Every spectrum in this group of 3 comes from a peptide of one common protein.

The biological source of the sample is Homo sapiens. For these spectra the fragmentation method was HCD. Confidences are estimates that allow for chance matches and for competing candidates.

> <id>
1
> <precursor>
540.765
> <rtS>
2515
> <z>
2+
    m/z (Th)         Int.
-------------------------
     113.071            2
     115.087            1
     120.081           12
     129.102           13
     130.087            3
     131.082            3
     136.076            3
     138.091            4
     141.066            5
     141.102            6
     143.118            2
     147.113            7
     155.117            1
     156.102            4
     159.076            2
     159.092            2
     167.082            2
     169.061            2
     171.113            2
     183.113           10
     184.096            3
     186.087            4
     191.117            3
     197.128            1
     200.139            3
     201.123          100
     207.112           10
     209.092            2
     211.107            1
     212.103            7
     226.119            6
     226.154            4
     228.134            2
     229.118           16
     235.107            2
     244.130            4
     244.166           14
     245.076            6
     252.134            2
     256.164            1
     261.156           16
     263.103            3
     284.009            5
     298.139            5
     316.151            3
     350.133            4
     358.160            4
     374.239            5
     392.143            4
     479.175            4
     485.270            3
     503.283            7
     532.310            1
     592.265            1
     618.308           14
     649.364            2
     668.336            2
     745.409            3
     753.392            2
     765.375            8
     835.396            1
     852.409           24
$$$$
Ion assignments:
m/z 147.113: y1 +K
m/z 261.156: y2 +N
m/z 374.239: y3 +I
m/z 503.283: y4 +E
m/z 618.308: y5 +D
m/z 765.375: y6 +F
m/z 852.409: y7 +S
m/z 229.118: b2 +N[+0.9840]L
m/z 316.151: b3 +S
m/z 129.102: y1-H2O
m/z 130.087: y1-NH3
m/z 244.130: y2-NH3
m/z 485.270: y4-H2O
m/z 211.107: b2-H2O
m/z 298.139: b3-H2O
m/z 201.123: a2
m/z 200.139: int. IN-CO
m/z 207.112: int. SF-CO
m/z 228.134: int. IN
m/z 235.107: int. SF
m/z 245.076: int. DE
m/z 263.103: int. FD
m/z 350.133: int. SFD
m/z 358.160: int. DEI
m/z 392.143: int. FDE
m/z 479.175: int. SFDE
m/z 120.081: immonium F
Sequence: N[+0.9840]LSFDEINK [99%]

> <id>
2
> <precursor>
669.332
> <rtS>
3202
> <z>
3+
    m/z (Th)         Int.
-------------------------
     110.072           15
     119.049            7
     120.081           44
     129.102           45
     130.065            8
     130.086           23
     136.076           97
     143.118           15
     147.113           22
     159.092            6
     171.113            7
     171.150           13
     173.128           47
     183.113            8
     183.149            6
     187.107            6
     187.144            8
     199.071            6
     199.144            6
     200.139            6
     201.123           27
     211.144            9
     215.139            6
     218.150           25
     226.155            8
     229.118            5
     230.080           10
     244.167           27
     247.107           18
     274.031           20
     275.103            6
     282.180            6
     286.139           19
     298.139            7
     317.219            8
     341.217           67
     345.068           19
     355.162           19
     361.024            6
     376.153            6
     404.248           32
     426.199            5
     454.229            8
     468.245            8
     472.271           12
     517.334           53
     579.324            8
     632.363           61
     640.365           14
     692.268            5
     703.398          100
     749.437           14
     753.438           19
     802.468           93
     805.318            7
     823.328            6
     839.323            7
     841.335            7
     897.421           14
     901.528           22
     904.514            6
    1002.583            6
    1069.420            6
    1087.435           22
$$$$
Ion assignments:
m/z 147.113: y1 +K
m/z 218.150: y2 +A
m/z 317.219: y3 +V
m/z 404.248: y4 +S
m/z 517.334: y5 +I
m/z 632.363: y6 +D
m/z 703.398: y7 +A
m/z 802.468: y8 +V
m/z 901.528: y9 +V
m/z 1002.583: y10 +T
m/z 841.335: b8
m/z 129.102: y1-H2O
m/z 130.086: y1-NH3
m/z 200.139: y2-H2O
m/z 201.123: y2-NH3
m/z 823.328: b8-H2O
m/z 1087.435: b10-H2O
m/z 143.118: int. VA-CO
m/z 171.113: int. VA
m/z 171.150: int. VV-CO
m/z 187.107: int. SV
m/z 199.144: int. VV
m/z 229.118: int. DI
m/z 286.139: int. VAD
m/z 120.081: immonium F
m/z 136.076: immonium Y
Sequence: MGTSTFSEYTVVADISVAK [99%]

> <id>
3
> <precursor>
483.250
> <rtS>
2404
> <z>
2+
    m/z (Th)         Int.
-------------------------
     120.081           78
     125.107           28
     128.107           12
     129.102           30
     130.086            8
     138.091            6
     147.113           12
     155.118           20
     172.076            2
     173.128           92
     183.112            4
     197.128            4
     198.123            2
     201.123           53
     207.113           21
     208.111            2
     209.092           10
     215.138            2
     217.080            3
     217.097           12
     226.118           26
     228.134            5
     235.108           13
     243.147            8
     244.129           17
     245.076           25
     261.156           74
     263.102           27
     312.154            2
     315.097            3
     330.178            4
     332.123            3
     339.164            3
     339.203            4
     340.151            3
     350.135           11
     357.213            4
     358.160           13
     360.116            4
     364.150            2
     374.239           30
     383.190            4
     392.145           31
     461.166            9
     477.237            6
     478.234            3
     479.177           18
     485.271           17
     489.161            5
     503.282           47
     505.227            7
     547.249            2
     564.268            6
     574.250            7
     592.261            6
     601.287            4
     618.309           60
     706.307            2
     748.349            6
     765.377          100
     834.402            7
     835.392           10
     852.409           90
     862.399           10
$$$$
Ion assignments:
m/z 147.113: y1 +K
m/z 261.156: y2 +N
m/z 374.239: y3 +I
m/z 503.282: y4 +E
m/z 618.309: y5 +D
m/z 765.377: y6 +F
m/z 383.190: y6^2+
m/z 852.409: y7 +S
m/z 201.123: b2 +LS
m/z 592.261: b5 +FDE
m/z 129.102: y1-H2O
m/z 130.086: y1-NH3
m/z 243.147: y2-H2O
m/z 244.129: y2-NH3
m/z 357.213: y3-NH3
m/z 485.271: y4-H2O
m/z 601.287: y5-NH3
m/z 748.349: y6-NH3
m/z 834.402: y7-H2O
m/z 183.112: b2-H2O
m/z 330.178: b3-H2O
m/z 574.250: b5-H2O
m/z 173.128: a2
m/z 564.268: a5
m/z 207.113: int. SF-CO
m/z 217.080: int. DE-CO
m/z 217.097: int. SF-H2O
m/z 228.134: int. IN
m/z 235.108: int. SF
m/z 245.076: int. DE
m/z 263.102: int. FD
m/z 332.123: int. SFD-H2O
m/z 340.151: int. DEI-H2O
m/z 350.135: int. SFD
m/z 358.160: int. DEI
m/z 392.145: int. FDE
m/z 479.177: int. SFDE
m/z 505.227: int. FDEI
m/z 120.081: immonium F
Sequence: LSFDEINK [99%]

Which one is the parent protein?
Alcohol dehydrogenase class-3 (ADH5, P11766).

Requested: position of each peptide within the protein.
MGTSTFSEYTVVADISVAK (141-159), NLSFDEINK (349-357), LSFDEINK (350-357).

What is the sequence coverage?
28 out of 374 residues (7%).